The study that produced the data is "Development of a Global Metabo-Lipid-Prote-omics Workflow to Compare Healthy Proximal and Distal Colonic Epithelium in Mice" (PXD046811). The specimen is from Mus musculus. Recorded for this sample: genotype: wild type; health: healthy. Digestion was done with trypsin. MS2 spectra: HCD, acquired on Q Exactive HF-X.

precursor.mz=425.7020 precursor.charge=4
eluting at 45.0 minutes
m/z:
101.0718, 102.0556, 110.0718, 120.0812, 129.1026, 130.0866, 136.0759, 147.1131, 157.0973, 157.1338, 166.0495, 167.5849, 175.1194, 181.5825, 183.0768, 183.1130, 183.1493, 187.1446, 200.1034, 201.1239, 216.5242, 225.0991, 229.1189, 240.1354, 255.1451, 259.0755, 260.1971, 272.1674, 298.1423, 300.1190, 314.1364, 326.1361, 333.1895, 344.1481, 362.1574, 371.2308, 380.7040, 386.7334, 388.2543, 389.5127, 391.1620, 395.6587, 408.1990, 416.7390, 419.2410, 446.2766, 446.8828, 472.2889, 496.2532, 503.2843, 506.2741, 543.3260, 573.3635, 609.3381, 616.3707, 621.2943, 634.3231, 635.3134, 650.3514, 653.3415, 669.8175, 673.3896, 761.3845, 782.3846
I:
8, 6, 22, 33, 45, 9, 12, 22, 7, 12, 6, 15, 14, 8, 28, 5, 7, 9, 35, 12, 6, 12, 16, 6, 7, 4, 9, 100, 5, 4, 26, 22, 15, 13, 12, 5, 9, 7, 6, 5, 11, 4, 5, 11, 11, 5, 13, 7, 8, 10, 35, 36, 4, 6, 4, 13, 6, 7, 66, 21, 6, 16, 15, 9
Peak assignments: 175.1194 = y1+ +R | 419.2410 = y3+ +FP | 506.2741 = y4+ +S | 653.3415 = y5+ +F | 782.3846 = y6+ +E | 621.2943 = y10++ | 669.8175 = y11++ +P | 446.8828 = y11+++ | 225.0991 = b2+ +HS | 362.1574 = b3+ +H | 181.5825 = b3++ | 395.6587 = b7++ | 255.1451 = y2-NH3+ | 344.1481 = b3-H2O+ | 300.1190 = internal PSD | 102.0556 = E immonium | 110.0718 = H immonium | 120.0812 = F immonium
Proposed peptide: HSHPSDEKEFSFPR
Probability correct: 99%
Lower-ranked matches: -
Modifications: none
Calculated monoisotopic mass: 1698.7750 Da
Backbone bonds with an ion: 9 of 13
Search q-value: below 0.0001
Taxon: Mus musculus
Measured neutral mass: 1698.779 Da
Residues whose order the peaks leave open: H1-S2, S5-E7, F12-P13